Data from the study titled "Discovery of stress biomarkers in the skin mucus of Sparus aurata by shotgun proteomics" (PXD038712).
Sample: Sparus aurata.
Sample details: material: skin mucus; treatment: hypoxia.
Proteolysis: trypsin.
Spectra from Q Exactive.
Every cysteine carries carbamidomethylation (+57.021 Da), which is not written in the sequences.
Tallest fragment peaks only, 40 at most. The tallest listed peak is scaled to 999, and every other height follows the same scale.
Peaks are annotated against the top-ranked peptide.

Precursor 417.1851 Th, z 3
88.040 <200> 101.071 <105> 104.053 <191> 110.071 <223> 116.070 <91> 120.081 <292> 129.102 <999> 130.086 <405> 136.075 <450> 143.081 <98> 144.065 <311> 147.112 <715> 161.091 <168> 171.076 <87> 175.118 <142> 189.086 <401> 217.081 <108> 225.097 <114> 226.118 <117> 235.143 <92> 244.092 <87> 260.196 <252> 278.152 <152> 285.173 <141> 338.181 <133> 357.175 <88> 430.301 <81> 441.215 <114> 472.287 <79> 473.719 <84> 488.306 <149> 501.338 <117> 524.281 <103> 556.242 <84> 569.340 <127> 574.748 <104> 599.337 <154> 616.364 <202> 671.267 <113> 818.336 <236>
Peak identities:
mz,ion
147.112,y1
278.152,y2
441.215,y3
556.242,y4
671.267,y5
818.336,y6
473.719,y7(2+)
574.748,y9(2+)
189.086,b2
129.102,y1-18
130.086,y1-17
171.076,b2-18
161.091,a2
88.040,immonium D
104.053,immonium M
120.081,immonium F
136.075,immonium Y
Possible peptides:
#1 TSDKFDDYMK (confidence 99%)
Modifications: none; Formula: C54H80N12O20S; Calculated mass: 1248.5333 Da; Intensity explained: 61%; Bonds covered: 9 of 9; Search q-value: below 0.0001
Probably mixed in: ISHVSPEAAVLK, 3+, precursor 417.58. Ions: y2 260.196, b3 338.181, y4 430.301, y5 501.338, b5 524.281